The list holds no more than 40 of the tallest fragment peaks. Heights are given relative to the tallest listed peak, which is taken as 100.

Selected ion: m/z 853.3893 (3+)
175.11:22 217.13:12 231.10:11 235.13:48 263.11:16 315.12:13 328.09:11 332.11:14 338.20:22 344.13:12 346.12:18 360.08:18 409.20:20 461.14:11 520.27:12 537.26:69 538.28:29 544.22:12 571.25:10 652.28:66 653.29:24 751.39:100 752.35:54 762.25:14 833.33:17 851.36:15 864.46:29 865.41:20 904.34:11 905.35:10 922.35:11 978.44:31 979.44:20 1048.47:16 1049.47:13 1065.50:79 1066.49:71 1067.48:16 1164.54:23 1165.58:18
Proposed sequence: DFSEETAAAIDDEVSNLVDQAYR
P(correct): 0.99
Mods: none
Molecular formula: C108H164N28O44
Error: +0.2 ppm
Matched intensity: 79%
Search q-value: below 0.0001
Protein: ATP-dependent zinc metalloprotease FtsH (ftsH, Q10Y67)
Organism: Trichodesmium erythraeum
Precursor neutral mass: 2557.146 Da
Fragment ions:
175.11 22 y1
217.13 12 ?
231.10 11 ?
235.13 48 a2
263.11 16 b2
315.12 13 ?
328.09 11 ?
332.11 14 b3-H2O
338.20 22 y2
344.13 12 ?
346.12 18 ?
360.08 18 ?
409.20 20 y3
461.14 11 b4-H2O
520.27 12 y4-NH3
537.26 69 y4
538.28 29 y4 13C
544.22 12 ?
571.25 10 ?
652.28 66 y5
653.29 24 y5 13C
751.39 100 y6
752.35 54 y6 13C
762.25 14 b7-H2O or y13^2
833.33 17 b8-H2O
851.36 15 b8
864.46 29 y7
865.41 20 y7 13C
904.34 11 b9-H2O or b17^2
905.35 10 ?
922.35 11 b9
978.44 31 y8
979.44 20 y8 13C
1048.47 16 y9-NH3
1049.47 13 y9-NH3 13C
1065.50 79 y9
1066.49 71 ?
1067.48 16 ?
1164.54 23 y10
1165.58 18 y10 13C

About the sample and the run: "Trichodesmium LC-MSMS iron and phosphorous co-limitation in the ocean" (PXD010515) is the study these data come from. The sample originates from Trichodesmium erythraeum IMS101. Sample conditions: strain: IMS101. Digestion protease: trypsin. Acquisition was done on Orbitrap Fusion. Fragment m/z values are accurate only to about 0.5.